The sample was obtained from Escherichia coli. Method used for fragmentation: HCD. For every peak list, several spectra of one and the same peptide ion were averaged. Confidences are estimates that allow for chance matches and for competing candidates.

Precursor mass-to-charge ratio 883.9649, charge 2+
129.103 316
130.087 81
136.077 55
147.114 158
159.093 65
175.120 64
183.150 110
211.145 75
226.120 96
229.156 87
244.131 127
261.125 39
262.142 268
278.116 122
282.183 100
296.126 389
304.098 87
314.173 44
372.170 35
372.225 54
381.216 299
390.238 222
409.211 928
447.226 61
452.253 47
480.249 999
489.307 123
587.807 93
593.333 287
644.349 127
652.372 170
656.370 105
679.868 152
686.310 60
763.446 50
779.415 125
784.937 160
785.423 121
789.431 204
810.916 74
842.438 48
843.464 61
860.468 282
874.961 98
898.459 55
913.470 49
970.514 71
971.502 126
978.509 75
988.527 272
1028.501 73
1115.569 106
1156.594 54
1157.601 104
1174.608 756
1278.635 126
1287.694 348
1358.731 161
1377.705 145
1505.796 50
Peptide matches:
* Q(pyro)SPLALWQAHYVKDK | 0.99
Mods: cyclisation to pyroglutamate on Q1 | Elemental formula: C83H123N21O22 | Share of listed intensity explained: 88% | Bonds covered: 13 of 14 | From protein: Porphobilinogen deaminase (hemC, P06983) | Position in protein: 12-26 | Species: Escherichia coli
Annotated peaks:
* 129.10 = y1-H2O
* 130.09 = y1-NH3
* 136.08 = Imm-Y
* 147.11 = y1
* 159.09 = Imm-W
* 183.15 = int PL-CO
* 211.15 = int PL
* 244.13 = y2-H2O
* 262.14 = y2
* 278.12 = b3-H2O
* 282.18 = int PLA
* 296.13 = b3
* 372.17 = int AHY
* 372.23 = y3-H2O
* 381.22 = a4
* 390.24 = y3
* 409.21 = b4
* 452.25 = a5
* 480.25 = b5
* 489.31 = y4
* 587.81 = y9^2
* 593.33 = b6
* 644.35 = y10^2
* 652.37 = y5
* 679.87 = y11^2
* 779.42 = b7
* 784.94 = y13^2
* 789.43 = y6
* 810.92 = b14^2
* 860.47 = y7
* 874.96 = precursor-H2O^2
* 970.51 = y8-H2O
* 971.50 = y8-NH3
* 978.51 = b9
* 988.53 = y8
* 1115.57 = b10
* 1156.59 = y9-H2O
* 1174.61 = y9
* 1278.64 = b11
* 1287.69 = y10
* 1358.73 = y11
* 1377.71 = b12
* 1505.80 = b13